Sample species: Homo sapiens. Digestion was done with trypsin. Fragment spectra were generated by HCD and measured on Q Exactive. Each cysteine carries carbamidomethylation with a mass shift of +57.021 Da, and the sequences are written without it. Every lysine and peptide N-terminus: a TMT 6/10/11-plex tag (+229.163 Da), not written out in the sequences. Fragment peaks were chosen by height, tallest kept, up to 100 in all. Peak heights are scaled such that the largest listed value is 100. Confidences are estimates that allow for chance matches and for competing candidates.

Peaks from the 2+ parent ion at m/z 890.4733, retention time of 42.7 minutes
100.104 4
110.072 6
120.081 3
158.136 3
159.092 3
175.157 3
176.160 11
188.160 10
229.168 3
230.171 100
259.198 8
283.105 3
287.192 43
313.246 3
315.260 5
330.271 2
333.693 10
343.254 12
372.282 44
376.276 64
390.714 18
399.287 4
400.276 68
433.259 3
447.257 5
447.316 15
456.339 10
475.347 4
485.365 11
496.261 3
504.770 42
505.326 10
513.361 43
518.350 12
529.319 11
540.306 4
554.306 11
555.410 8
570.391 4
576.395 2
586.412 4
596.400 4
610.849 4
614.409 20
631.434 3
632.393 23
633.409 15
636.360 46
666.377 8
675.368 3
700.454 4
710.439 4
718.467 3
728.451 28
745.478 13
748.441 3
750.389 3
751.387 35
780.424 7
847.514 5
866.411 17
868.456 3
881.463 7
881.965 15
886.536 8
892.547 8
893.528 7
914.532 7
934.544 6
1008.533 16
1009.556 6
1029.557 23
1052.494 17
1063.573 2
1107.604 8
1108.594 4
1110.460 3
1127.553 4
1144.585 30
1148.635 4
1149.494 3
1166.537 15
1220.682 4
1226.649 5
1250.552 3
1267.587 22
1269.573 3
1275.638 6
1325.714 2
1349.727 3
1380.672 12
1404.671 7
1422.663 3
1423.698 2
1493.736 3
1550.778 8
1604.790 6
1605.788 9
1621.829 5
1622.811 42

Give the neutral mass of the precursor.
It comes to 1778.932 Da, via (m/z − 1.00728) × 2.

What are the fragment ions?
376.276 → y1
636.360 → y3
751.387 → y4
866.411 → y5
1052.494 → y6
1166.537 → y7
1267.587 → y8
1380.672 → y9
287.192 → b1
400.276 → b2
513.361 → b3
614.409 → b4
728.451 → b5
914.532 → b6
1029.557 → b7
1144.585 → b8
1404.671 → b10
1250.552 → y8-NH3
596.400 → b4-H2O
710.439 → b5-H2O
1127.553 → b8-NH3
259.198 → a1
372.282 → a2
485.365 → a3
586.412 → a4
700.454 → a5
886.536 → a6
881.463 → prec-H2O^2
881.965 → prec-NH3^2
159.092 → immonium W
230.171 → cleaved tag

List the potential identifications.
{"GIITNWDDMEK": "confident, 99%"}

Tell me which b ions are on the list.
b1, b2, b3, b4, b5, b6, b7, b8 and b10.